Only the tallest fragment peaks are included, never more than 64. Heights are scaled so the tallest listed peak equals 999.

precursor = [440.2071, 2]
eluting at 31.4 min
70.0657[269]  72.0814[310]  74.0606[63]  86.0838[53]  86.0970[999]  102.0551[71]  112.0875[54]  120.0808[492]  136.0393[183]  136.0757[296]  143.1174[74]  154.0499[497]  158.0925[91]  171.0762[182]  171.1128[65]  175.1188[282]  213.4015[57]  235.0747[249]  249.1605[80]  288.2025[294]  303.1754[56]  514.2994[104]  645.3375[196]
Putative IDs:
- SM[Oxidation]MPEIR	99%
Chemical formula: C35H62N10O12S2; Calculated monoisotopic mass: 878.3990 Da; Precursor error: +0.7 ppm; Residues the ladder does not order: S1-M2, P4-E5
Ions assigned: y_1 +R (175.12) | y_2 +I (288.20) | y_4 +PE (514.30) | y_5 +M (645.34) | b_2 +SM[Oxidation] (235.07) | y_1-NH3 (158.09) | b_2-CH4SO (171.08) | imm(P) (70.07) | imm(L/I) (86.10) | imm(E) (102.06) | imm(R-NH3) (112.09)

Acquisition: Sample from Microbacterium sp. LEw-1055. Experimental condition: strain: Viu22. The peptides result from digestion with trypsin. Instrument used: Q Exactive HF.